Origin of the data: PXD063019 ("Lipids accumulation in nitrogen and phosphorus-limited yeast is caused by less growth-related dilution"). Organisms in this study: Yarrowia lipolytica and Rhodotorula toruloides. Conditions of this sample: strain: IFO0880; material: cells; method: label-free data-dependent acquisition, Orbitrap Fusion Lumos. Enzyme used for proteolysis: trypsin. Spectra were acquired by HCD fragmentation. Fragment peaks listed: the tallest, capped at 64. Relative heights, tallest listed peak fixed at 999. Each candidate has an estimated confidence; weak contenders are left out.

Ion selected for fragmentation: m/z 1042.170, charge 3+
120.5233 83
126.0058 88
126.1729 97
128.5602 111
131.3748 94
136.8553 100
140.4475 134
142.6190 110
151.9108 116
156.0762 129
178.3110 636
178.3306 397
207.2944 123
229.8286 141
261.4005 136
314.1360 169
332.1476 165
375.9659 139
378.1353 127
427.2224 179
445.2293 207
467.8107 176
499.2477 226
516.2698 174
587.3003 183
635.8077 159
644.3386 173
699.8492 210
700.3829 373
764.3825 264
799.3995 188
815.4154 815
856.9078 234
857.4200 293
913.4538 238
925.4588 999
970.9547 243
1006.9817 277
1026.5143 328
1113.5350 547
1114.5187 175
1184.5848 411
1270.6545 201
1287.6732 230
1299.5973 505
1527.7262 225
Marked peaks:
y1	156.0762
y4	499.2477
y8	925.4588
y9	1026.5143
y10	1113.5350
y11	1184.5848
y12	1299.5973
y14	1527.7262
b3	332.1476
b4	445.2293
b5	516.2698
b6	587.3003
b7	700.3829
b8	815.4154
b12	1270.6545
b13^2+	699.8492
b15^2+	799.3995
b16^2+	856.9078
b17^2+	913.4538
b18^2+	970.9547
b3-18	314.1360
b4-18	427.2224
Proposed sequence: GHHIAALDPLNMQQADLDASTPSELTIEH (very strong, 99%)
Modifications: none
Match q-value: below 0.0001
Observed mass: 3123.488 Da
Order not fixed by the main ion series: G1-H3, P9-M12, Q14-A15, P22-L25, T26-E28